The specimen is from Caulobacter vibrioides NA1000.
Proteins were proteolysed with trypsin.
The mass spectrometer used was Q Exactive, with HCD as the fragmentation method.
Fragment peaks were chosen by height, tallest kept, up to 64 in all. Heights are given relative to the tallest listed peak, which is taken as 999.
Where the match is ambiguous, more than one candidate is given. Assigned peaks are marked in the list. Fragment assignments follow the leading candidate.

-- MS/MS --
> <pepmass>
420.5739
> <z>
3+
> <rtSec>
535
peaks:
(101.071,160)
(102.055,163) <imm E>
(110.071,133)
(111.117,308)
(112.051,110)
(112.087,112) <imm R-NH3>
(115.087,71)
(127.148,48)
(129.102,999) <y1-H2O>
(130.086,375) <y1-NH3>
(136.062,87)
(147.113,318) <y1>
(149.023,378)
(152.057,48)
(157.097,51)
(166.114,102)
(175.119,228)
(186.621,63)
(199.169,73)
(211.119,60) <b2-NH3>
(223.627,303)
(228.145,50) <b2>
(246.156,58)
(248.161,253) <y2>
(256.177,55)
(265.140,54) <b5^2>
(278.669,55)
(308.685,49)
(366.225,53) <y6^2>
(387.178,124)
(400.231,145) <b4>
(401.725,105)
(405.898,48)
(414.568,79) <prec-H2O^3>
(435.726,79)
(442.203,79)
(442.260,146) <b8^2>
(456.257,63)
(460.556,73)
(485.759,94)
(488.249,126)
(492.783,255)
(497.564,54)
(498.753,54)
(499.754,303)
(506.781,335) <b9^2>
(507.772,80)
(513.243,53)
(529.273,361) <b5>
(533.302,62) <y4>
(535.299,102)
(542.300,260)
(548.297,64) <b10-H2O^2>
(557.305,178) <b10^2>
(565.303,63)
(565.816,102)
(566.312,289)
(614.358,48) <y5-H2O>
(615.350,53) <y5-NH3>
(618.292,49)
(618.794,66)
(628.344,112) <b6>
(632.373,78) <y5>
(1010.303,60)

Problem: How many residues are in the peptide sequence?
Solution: 11 residues in total.

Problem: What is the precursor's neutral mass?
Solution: 1258.700 Da, which is the difference m/z − 1.00728 multiplied by 3.

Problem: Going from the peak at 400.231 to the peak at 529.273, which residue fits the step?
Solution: Here the gap is 129.042, a match for glutamate (E) with its residue mass of 129.043.

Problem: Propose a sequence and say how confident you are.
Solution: ARTAEVVRETK
Probability correct: 99%

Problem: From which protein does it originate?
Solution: Imidazoleglycerol-phosphate dehydratase (hisB, B8GW12), residues 2 to 12.

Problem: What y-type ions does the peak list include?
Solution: y1, y2, y4, y5 and y6.